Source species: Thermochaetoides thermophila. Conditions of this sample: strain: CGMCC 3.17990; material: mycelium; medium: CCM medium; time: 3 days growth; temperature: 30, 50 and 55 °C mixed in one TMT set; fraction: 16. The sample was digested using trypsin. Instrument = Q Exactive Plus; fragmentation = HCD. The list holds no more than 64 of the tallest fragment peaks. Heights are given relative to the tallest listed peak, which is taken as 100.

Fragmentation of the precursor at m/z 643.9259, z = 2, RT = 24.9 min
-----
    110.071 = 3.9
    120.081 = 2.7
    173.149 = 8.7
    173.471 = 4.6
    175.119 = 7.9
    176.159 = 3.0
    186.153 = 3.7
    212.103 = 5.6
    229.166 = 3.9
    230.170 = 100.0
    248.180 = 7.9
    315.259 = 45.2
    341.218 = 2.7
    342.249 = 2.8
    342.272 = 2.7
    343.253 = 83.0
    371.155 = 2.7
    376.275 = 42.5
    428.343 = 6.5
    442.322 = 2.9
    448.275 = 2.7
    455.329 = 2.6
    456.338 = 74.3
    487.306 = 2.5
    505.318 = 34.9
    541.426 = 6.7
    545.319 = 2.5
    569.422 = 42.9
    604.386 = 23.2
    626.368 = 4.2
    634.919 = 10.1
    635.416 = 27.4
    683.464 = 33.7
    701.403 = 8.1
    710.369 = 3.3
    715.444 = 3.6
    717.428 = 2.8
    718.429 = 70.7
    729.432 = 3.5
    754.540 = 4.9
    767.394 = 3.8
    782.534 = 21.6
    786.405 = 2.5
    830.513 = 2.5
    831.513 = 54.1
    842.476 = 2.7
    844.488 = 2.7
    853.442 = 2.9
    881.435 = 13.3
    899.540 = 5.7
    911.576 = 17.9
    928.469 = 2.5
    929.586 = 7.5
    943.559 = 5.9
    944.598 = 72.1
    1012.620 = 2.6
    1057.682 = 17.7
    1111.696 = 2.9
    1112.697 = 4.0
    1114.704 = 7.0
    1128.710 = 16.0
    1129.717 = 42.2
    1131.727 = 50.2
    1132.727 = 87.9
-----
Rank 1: [TMT6plex]-ILINVEK[TMT6plex] (confidence 0.99)
Modifications: a TMT 6/10/11-plex tag on the N-terminus and a TMT 6/10/11-plex tag on K7
Elemental formula: C54[13C]8H109N11[15N]2O15
Monoisotopic mass: 1285.8375 Da
Precursor mass error: -0.2 ppm
Share of listed intensity explained: 68%
Backbone bonds with an ion: 6 of 6
From protein: L-lactate dehydrogenase (cytochrome) (CTHT_0032370, G0S561)
Residues: 157-163
Protein's organism: Chaetomium thermophilum
Observed mass: 1285.837 Da
Order taken from the database: none
Peak labels: 230.170 [tag ion], 343.253 [b1], 456.338 [b2], 944.598 [y6], 718.429 [y4], 831.513 [y5], 315.259 [a1], 569.422 [b3], 376.275 [y1], 505.318 [y2], 683.464 [b4], 635.416 [precursor-NH3^2], 604.386 [y3], 782.534 [b5], 911.576 [b6], 634.919 [precursor-H2O^2], 701.403 [y4-NH3], 541.426 [a3], 428.343 [a2], 754.540 [a5], 341.218 [internal LIN], 487.306 [y2-H2O]